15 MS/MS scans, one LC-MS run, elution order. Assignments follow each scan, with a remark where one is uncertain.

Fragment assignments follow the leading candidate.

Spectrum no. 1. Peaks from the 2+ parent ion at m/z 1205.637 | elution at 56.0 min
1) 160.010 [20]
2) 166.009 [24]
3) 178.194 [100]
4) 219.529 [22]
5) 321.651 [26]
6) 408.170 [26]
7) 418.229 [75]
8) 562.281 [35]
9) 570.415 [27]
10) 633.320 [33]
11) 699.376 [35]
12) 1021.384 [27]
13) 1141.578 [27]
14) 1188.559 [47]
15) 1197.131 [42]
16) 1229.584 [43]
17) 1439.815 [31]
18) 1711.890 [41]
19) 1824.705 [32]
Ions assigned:
y4	418.229
y6 +GS	562.281
y7 +A	633.320
y16	1711.890
y22 2+	1141.578
b7	699.376
p-NH3 2+	1197.131
Ranked matches: {"KLASQGNPPLKEWQSLAGSPSSK": 0.60, "none of these": 0.40}

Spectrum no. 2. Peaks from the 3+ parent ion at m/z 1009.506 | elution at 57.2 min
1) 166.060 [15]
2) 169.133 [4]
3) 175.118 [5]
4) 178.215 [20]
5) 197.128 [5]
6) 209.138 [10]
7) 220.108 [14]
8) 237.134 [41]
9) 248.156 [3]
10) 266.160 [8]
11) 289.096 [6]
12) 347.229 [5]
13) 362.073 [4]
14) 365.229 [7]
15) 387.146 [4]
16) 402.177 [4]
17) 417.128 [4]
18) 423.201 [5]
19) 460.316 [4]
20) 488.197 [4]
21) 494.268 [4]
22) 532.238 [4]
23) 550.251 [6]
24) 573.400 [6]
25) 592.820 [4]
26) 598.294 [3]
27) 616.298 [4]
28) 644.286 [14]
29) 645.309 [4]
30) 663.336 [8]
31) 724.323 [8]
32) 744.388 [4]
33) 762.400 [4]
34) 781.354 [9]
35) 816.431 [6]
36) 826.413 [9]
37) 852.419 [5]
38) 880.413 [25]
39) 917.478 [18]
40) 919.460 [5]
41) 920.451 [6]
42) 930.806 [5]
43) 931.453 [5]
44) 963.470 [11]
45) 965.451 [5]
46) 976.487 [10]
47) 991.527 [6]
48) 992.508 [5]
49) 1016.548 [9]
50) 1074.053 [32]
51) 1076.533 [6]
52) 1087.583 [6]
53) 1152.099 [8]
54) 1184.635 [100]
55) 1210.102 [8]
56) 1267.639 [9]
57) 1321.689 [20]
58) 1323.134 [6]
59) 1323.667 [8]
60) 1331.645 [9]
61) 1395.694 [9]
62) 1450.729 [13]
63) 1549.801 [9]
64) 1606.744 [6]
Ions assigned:
y1 +R	175.118
y7	816.431
y8 +T	917.478
y9 +V	1016.548
y10 +A	1087.583
y11 +P	1184.635
y11 2+	592.820
y12 +H	1321.689
y13 +E	1450.729
y14 +V	1549.801
y19 2+	1074.053
y21 2+ +GV	1152.099
y24 2+ +EDD	1331.645
y25 2+ +K	1395.694
y26 3+ +H	976.487
b2 +VH	237.134
b3 +K	365.229
b4 +E	494.268
b6 +DD	724.323
b8 +GV	880.413
b10 +PV	1076.533
y24-NH3 2+	1323.134
a2	209.138
a8	852.419
int(VP-CO)	169.133
int(VP)	197.128
int(HK)	266.160
int(C[Carbamidomethyl]Q)	289.096
int(IC[Carbamidomethyl]Q)	402.177
int(KEDD)	488.197
Ranked matches: {"VHKEDDGVPVIC[Carbamidomethyl]QVEHPAVTGNLQTQR": 0.99}

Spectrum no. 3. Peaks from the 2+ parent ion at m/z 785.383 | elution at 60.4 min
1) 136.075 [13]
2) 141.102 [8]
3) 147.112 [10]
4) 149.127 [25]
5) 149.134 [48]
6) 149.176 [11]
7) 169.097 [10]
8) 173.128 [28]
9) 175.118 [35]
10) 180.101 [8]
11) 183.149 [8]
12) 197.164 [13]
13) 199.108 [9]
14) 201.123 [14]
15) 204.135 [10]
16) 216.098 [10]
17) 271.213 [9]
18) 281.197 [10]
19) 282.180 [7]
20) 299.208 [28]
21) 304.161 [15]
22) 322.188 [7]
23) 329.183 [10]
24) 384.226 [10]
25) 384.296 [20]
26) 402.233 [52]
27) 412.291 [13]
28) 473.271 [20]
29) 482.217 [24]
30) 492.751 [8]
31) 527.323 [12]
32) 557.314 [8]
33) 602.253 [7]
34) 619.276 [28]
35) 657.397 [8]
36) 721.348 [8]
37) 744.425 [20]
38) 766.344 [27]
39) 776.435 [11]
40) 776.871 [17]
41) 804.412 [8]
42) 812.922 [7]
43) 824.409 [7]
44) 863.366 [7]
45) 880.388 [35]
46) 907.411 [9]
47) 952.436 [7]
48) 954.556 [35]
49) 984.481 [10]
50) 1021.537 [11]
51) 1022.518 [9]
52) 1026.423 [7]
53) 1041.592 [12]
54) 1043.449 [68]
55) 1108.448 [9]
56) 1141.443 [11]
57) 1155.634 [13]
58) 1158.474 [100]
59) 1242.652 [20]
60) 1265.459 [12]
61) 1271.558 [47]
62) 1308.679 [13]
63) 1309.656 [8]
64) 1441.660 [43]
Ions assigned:
y1 +R	175.118
y2 +F	322.188
y3 +C[Carbamidomethyl]	482.217
y4 +H	619.276
y5 +F	766.344
y6 +N	880.388
y7 +Y	1043.449
y8 +D	1158.474
y9 +I	1271.558
y11 +GL	1441.660
b3 +KGL	299.208
b4 +I	412.291
b5 +D	527.323
y4-NH3	602.253
y6-NH3	863.366
y7-NH3	1026.423
y8-NH3	1141.443
b2-NH3	169.097
b3-H2O	281.197
b3-NH3	282.180
a3	271.213
a4	384.296
p-NH3 2+	776.871
Imm-Y	136.075
Ranked matches: {"KGLIDYNFHC[Carbamidomethyl]FR": 0.99}
Likely co-fragmented peptide: TVQSNSPISALAPTGK, 2+, precursor 785.92. Ions: y1 147.112, b2 201.123, y2 204.135, b3 329.183, y4 402.233, y5 473.271, y8 744.425, y10 954.556, y11 1041.592, y12 1155.634

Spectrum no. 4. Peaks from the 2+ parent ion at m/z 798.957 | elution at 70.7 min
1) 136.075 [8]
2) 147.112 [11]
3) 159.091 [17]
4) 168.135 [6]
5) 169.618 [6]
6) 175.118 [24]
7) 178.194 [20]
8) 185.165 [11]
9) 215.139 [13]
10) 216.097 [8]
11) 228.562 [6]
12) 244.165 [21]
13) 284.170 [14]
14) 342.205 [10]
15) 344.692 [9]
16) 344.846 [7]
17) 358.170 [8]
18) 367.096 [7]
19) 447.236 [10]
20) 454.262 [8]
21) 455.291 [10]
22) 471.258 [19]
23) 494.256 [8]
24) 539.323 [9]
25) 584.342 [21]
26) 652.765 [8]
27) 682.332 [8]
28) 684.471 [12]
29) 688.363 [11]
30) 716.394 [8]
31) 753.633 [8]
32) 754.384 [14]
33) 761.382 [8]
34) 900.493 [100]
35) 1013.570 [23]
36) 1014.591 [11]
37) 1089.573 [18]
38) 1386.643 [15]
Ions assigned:
y1 +K	147.112
y2 +H	284.170
y3 +Y	447.236
y8	900.493
y9 +I	1013.570
b2 +LT	215.139
b5 +GQA	471.258
b6 +L	584.342
a3	244.165
int(TGQA)	358.170
int(PGSVI)	454.262
Imm-Y	136.075
Ranked matches: {"LTGQALIPGSVIYHK": 0.99}

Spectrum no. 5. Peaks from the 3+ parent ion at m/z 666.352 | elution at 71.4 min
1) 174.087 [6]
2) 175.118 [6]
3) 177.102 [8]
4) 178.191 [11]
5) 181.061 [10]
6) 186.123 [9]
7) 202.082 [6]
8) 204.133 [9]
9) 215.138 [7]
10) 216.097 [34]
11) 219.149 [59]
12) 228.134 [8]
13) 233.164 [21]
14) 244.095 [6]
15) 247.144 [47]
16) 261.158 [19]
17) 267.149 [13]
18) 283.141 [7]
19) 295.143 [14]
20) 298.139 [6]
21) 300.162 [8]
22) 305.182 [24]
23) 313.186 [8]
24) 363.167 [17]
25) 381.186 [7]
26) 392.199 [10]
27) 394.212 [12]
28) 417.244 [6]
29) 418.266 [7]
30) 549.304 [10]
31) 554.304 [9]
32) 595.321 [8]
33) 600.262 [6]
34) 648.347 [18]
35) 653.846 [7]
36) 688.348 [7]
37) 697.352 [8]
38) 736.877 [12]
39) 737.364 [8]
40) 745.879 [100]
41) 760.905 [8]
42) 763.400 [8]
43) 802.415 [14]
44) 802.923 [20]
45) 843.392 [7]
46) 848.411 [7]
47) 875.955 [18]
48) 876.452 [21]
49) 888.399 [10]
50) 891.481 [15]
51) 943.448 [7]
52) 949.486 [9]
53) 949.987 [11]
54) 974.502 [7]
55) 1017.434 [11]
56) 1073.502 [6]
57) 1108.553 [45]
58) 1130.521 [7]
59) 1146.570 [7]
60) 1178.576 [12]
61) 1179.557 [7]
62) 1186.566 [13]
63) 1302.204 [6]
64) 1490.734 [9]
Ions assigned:
y2 +GK	204.133
y3 +T	305.182
y4 +I	418.266
y5 +M	549.304
y7 +DV	763.400
y11	1178.576
y13 2+ +SK	697.352
y14 +P	1490.734
y14 2+	745.879
y15 2+ +L	802.415
y16 2+ +F	875.955
y17 2+ +F	949.486
b2 +VF	247.144
b3 +F	394.212
y2-H2O	186.123
y13-H2O 2+	688.348
y14-H2O 2+	736.877
y14-NH3 2+	737.364
b9-NH3	974.502
a2	219.149
int(IT)	215.138
int(FL-CO)	233.164
int(FL)	261.158
int(FF-CO)	267.149
int(FF)	295.143
int(PSK)	313.186
int(PSKDGD)	600.262
y15 2+ isotope	802.923
y16 2+ isotope	876.452
y17 2+ isotope	949.987
Ranked matches: {"VFFLPSKDGDKDVMITGK": 0.99}

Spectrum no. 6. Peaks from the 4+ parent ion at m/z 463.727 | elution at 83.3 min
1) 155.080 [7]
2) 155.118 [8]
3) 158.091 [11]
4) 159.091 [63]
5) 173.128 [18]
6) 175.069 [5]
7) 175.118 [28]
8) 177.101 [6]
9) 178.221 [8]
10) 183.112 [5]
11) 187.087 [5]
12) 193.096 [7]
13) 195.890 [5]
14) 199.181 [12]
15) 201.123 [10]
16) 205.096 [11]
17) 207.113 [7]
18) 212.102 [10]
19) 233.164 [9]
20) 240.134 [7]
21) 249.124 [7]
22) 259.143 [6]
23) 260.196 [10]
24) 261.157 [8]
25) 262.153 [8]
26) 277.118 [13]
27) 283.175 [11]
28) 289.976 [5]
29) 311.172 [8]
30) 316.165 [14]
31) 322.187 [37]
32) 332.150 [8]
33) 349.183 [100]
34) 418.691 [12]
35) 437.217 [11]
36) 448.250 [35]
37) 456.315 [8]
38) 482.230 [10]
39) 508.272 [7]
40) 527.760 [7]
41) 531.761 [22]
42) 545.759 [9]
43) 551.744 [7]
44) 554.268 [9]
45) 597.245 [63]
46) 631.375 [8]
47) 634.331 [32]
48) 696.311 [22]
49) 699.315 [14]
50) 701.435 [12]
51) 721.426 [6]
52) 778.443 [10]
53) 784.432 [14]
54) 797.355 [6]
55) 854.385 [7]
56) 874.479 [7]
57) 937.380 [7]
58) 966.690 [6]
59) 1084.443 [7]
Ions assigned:
y1 +R	175.118
y2 +S	262.153
y3 +S	349.183
y4 +V	448.250
y5 +W	634.331
b9 2+	545.759
y1-NH3	158.091
Imm-W	159.091
Ranked matches: {"HGYKDWFGVQWVSSR": 0.90}

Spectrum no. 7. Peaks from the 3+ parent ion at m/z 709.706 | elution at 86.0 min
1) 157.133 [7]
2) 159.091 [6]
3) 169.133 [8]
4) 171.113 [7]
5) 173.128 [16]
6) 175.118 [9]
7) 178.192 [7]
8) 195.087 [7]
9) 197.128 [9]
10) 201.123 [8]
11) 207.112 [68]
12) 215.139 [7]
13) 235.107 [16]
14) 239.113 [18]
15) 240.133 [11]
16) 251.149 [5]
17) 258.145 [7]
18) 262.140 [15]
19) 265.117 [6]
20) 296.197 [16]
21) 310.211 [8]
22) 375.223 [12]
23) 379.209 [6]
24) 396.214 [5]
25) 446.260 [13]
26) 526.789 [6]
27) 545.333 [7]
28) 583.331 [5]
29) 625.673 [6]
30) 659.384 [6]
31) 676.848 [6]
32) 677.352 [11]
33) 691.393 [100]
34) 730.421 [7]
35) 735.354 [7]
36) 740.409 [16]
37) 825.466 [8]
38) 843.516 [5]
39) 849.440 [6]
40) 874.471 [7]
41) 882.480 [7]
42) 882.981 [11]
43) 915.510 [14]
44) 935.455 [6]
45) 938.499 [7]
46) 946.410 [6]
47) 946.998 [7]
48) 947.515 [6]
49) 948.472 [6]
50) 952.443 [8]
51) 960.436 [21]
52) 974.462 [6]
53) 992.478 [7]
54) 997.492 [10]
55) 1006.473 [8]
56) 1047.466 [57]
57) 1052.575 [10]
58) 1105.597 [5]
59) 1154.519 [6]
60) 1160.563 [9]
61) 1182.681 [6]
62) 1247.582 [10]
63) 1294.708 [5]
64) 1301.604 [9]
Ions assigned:
y2 +DK	262.140
y3 +L	375.223
y4 +A	446.260
y5 +V	545.333
y8 +EQL	915.510
y9 +H	1052.575
y9 2+	526.789
y10 2+ +L	583.331
y11 +E	1294.708
y13 2+ +GK	740.409
y15 2+ +GI	825.466
y16 2+ +N	882.480
y17 2+ +E	946.998
b2 +SF	235.107
b13 2+	735.354
y17-NH3 2+	938.499
a2	207.112
y16 2+ isotope	882.981
Ranked matches: {"SFENGIGKELHEQLVALDK": 0.99}

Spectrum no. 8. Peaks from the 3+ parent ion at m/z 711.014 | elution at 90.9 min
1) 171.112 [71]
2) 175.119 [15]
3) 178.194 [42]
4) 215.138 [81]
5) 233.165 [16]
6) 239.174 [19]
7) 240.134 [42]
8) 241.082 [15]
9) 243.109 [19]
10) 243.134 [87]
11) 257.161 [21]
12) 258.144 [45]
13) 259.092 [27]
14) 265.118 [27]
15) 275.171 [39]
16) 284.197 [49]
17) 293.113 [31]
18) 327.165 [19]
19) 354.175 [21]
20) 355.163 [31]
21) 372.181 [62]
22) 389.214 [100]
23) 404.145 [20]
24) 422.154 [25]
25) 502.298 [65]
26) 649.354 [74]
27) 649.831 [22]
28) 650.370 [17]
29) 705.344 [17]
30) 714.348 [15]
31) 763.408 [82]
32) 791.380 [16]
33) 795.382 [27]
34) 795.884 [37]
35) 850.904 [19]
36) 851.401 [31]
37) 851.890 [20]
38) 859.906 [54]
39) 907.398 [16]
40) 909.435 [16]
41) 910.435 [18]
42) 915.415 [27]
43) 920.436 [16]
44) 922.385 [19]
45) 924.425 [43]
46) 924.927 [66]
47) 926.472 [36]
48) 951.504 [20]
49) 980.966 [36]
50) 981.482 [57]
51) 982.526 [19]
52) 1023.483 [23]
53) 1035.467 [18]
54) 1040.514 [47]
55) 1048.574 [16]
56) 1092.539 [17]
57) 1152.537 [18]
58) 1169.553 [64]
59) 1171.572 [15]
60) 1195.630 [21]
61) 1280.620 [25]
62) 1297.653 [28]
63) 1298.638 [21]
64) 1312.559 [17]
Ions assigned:
y2 +QK	275.171
y3 +N	389.214
y4 +L	502.298
y6 +NF	763.408
y7 +Y	926.472
y8 +N	1040.514
y9 +E	1169.553
y10 +K	1297.653
y12 2+ +YE	795.382
y13 2+ +E	859.906
y14 2+ +E	924.425
y15 2+ +L	980.966
b2 +GI	171.112
b3 +L	284.197
b6 +EEY	705.344
y2-H2O	257.161
y2-NH3	258.144
y8-NH3	1023.483
y9-NH3	1152.537
y10-NH3	1280.620
y13-H2O 2+	850.904
y14-H2O 2+	915.415
int(LE-CO)	215.138
int(EE-H2O)	241.082
int(NQ)	243.109
int(LE)	243.134
int(EE)	259.092
int(EY-CO)	265.118
int(EY)	293.113
int(EEY-H2O)	404.145
int(EEY)	422.154
y12 2+ isotope	795.884
y13-H2O 2+ isotope	851.401
y14 2+ isotope	924.927
Ranked matches: {"GILEEYEKENYNFLNQK": 0.99}

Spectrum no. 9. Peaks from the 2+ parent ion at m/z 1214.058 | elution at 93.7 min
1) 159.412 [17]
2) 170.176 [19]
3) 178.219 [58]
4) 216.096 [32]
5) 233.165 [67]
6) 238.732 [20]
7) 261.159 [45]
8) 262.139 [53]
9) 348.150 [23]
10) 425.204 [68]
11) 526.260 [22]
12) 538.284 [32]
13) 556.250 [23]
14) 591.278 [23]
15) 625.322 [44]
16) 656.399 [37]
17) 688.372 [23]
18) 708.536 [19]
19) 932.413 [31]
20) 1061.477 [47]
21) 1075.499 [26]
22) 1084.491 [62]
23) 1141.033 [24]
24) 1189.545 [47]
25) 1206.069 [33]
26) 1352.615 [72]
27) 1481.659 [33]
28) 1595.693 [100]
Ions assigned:
y2 +DK	262.139
y3 +Y	425.204
y4 +L	538.284
y5 +S	625.322
y7 +C[Carbamidomethyl]F	932.413
y8 +E	1061.477
y9 +K	1189.545
y10 +Y	1352.615
y11 +E	1481.659
y12 +N	1595.693
b2 +FL	261.159
b5 +SQD	591.278
b9	1075.499
a2	233.165
int(SQ)	216.096
Ranked matches: {"FLSQDQINEYKEC[Carbamidomethyl]FSLYDK": 0.99}

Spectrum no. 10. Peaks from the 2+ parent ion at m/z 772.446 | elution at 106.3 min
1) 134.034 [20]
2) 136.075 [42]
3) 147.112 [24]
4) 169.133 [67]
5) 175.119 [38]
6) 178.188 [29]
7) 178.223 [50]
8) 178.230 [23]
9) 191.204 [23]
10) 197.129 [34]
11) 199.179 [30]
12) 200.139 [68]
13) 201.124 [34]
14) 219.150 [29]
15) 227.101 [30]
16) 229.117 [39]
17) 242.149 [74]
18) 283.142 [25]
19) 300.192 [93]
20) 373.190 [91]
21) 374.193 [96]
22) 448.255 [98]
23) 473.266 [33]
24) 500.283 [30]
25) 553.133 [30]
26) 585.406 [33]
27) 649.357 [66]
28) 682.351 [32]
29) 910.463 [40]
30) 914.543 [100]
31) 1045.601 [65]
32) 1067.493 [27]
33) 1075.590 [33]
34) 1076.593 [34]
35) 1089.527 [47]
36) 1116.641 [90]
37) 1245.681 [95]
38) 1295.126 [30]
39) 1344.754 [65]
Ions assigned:
y1 +R	175.119
y5	585.406
y9	1045.601
y10 +A	1116.641
y11 +E	1245.681
y12 +V	1344.754
b2 +AK	200.139
Ranked matches: {"AKVEAMTLDLALLR": 0.90}

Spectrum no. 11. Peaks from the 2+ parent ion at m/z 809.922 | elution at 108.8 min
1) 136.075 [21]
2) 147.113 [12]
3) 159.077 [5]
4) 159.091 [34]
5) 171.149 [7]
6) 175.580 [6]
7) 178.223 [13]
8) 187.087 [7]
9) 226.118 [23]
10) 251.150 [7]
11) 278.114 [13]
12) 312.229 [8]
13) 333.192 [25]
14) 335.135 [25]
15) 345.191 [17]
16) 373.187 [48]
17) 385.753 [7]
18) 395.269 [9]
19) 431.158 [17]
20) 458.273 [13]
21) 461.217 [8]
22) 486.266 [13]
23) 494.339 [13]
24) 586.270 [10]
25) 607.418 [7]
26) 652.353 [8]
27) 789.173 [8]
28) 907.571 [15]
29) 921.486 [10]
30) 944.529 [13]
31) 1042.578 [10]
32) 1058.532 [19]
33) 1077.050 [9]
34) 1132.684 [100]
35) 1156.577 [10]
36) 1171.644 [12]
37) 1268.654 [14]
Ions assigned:
y1 +K	147.113
y2 +W	333.192
y7	921.486
b2 +YN	278.114
b3 +G	335.135
b11-H2O	1268.654
Imm-Y	136.075
Imm-W	159.091
Ranked matches: {"YNGILHC[Carbamidomethyl]LTTIWK": 0.99}

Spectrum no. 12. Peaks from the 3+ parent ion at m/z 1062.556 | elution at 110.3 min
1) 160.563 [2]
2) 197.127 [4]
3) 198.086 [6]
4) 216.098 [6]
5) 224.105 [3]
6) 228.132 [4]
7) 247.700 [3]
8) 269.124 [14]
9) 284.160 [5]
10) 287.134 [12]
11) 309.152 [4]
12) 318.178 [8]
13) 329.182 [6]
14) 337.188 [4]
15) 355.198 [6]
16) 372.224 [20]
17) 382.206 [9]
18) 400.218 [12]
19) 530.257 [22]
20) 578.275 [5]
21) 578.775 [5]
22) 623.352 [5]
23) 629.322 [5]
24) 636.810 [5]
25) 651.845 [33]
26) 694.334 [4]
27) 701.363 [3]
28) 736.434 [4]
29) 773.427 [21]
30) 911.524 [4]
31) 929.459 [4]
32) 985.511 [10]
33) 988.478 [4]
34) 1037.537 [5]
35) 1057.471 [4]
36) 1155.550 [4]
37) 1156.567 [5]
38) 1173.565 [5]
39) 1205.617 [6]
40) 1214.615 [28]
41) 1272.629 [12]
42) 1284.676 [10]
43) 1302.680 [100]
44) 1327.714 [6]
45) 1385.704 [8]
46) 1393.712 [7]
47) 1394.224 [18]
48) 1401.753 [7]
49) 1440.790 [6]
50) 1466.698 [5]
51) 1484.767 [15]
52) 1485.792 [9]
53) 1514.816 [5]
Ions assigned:
y3 +GNK	318.178
y5 +PD	530.257
y6 +V	629.322
y10	1037.537
y12 +PA	1205.617
y13 +P	1302.680
y13 2+	651.845
y14 +V	1401.753
y15 +L	1514.816
y29 2+	1393.712
y31 2+ +AL	1485.792
b3 +AGS	216.098
b4 +A	287.134
b5 +L	400.218
b8 +PGF	701.363
y13-H2O	1284.676
b3-H2O	198.086
b4-H2O	269.124
b5-H2O	382.206
a5	372.224
int(VP)	197.127
int(GSAL)	329.182
y29 2+ isotope	1394.224
Ranked matches: {"AGSALPGFANSPAGSTSVVLVPPAHGTLVPDGNK": 0.90}

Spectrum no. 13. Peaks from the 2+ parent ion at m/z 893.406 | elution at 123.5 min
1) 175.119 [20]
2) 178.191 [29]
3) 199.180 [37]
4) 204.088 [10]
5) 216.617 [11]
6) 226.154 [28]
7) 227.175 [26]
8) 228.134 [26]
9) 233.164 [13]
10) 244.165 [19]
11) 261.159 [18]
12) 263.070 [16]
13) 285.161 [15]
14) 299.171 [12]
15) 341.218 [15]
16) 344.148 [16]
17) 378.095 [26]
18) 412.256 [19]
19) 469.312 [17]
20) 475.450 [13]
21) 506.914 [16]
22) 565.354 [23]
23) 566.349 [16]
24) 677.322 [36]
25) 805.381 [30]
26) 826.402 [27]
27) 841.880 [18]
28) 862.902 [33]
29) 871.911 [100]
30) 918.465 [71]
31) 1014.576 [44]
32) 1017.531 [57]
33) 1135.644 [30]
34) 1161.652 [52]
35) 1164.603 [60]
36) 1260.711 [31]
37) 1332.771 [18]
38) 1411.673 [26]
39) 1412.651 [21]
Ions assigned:
y1 +R	175.119
y5	677.322
y6 +Q	805.381
y7 +L	918.465
y8 +V	1017.531
y9 +F	1164.603
b3 +IDD	344.148
int(LQG)	299.171
int(VLQ)	341.218
Ranked matches: {"IDDMM[Oxidation]FVLQGQWMR": 0.70, "IDDM[Oxidation]MFVLQGQWMR": 0.25}
The doubt is over which residue is modified.

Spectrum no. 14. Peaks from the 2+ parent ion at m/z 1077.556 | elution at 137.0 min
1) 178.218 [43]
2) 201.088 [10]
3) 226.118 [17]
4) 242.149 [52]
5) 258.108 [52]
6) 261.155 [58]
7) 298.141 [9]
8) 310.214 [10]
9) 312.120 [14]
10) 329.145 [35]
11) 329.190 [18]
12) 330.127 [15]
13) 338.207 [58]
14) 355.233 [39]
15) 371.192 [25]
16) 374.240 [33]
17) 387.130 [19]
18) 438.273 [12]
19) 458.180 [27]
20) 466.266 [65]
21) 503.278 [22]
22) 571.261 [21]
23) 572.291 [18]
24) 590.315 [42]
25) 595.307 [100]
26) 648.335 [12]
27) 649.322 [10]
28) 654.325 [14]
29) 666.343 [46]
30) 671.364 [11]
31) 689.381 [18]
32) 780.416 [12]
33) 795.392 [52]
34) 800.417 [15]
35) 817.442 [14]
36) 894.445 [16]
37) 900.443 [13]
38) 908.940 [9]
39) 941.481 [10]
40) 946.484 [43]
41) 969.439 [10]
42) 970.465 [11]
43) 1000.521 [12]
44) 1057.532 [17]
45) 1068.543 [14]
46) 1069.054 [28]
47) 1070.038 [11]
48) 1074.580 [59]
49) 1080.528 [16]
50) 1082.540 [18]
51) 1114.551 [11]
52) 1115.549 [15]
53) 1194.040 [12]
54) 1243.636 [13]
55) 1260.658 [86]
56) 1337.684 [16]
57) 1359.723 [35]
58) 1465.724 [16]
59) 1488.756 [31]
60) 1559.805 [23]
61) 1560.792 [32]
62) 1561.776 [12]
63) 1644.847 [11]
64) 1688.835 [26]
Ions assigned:
y2 +NK	261.155
y3 +L	374.240
y4 +E	503.278
y5 +S	590.315
y6 +V	689.381
y7 +Q	817.442
y8 +E	946.484
y9 +K	1074.580
y10 +W	1260.658
y11 +V	1359.723
y12 +E	1488.756
y13 +A	1559.805
y13 2+	780.416
y14 +E	1688.835
b3 +[Gln->pyro-Glu]-QLL	338.207
b4 +Q	466.266
b5 +E	595.307
b6 +A	666.343
b7 +E	795.392
b8 +V	894.445
b9 +W	1080.528
b11 +KE	1337.684
b12 +Q	1465.724
y6-H2O	671.364
y7-NH3	800.417
y10-NH3	1243.636
y15-NH3 2+	900.443
b6-H2O	648.335
b6-NH3	649.322
a3	310.214
a4	438.273
p-H2O 2+	1068.543
p-NH3 2+	1069.054
int(EA)	201.088
int(LQ)	242.149
int(QE)	258.108
int(EAE-H2O)	312.120
int(QEA)	329.145
int(EAE)	330.127
int(LLQ)	355.233
int(LQE)	371.192
Ranked matches: {"[Gln->pyro-Glu]-QLLQEAEVWKEQVSELNK": 0.99}

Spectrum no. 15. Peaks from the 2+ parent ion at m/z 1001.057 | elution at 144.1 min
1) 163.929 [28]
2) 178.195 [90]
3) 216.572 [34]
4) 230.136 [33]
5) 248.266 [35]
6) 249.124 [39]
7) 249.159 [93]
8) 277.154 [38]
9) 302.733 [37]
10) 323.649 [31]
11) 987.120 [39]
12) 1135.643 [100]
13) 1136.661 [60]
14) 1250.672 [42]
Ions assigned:
y9	1135.643
y10 +D	1250.672
b2 +YI	277.154
a2	249.159
Ranked matches: {"YITFILDPFQYQLVIK": 0.60, "none of these": 0.40}

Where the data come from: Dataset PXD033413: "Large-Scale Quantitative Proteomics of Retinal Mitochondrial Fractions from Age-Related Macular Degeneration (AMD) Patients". Species sampled: Homo sapiens. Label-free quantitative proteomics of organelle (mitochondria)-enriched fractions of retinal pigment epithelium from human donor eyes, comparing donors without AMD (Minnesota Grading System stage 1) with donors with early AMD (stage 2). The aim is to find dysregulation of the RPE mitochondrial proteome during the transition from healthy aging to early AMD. RPE pellets freeze/thawed, differential centrifugation to organelle-enriched fraction; surfactant cocktail extraction, precipitation, on-pellet tryptic digestion; nano-LC (65 cm C18, 180 min) Orbitrap Fusion Lumos DDA, HCD, 240k MS1 (IonStar label-free). Conditions of this sample: material: retinal pigment epithelium, organelle-enriched fraction; clinical group: early AMD (Minnesota Grading System stage 2). Proteolysis: trypsin. The instrument used was Orbitrap Fusion Lumos.